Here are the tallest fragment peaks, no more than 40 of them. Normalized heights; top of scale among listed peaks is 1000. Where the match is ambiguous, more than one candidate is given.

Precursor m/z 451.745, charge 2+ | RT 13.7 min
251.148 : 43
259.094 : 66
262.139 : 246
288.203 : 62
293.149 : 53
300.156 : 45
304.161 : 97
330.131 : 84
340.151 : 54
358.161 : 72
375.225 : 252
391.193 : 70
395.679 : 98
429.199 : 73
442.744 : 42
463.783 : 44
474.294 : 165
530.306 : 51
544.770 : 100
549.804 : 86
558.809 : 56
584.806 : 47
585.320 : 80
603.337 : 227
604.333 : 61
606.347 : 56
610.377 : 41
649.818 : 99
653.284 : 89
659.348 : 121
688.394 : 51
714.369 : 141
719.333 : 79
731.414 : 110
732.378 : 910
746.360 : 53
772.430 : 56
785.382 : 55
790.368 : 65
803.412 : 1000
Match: VAEEVLDK, probability 99%
Modified residues: none | Bonds covered: 6 of 7 | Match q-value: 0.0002 | From protein: Serine hydroxymethyltransferase (glyA, Q1D345) | Organism: Myxococcus xanthus | Neutral mass: 901.475 Da
Peak identities: 262.139 is y2; 375.225 is y3; 474.294 is y4; 603.337 is y5; 732.378 is y6; 803.412 is y7; 300.156 is b3; 429.199 is b4; 585.320 is y5-H2O; 714.369 is y6-H2O; 442.744 is prec-H2O^2; 259.094 is internal EE; 330.131 is internal AEE; 340.151 is internal EEV-H2O; 358.161 is internal EEV

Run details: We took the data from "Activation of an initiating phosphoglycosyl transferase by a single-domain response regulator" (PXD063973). The sample was prepared from Myxococcus xanthus DK 1622. Sample conditions: strain: DK1622 background; material: cells. The digesting enzyme was trypsin. Fragmentation: HCD; instrument: Orbitrap Exploris 480.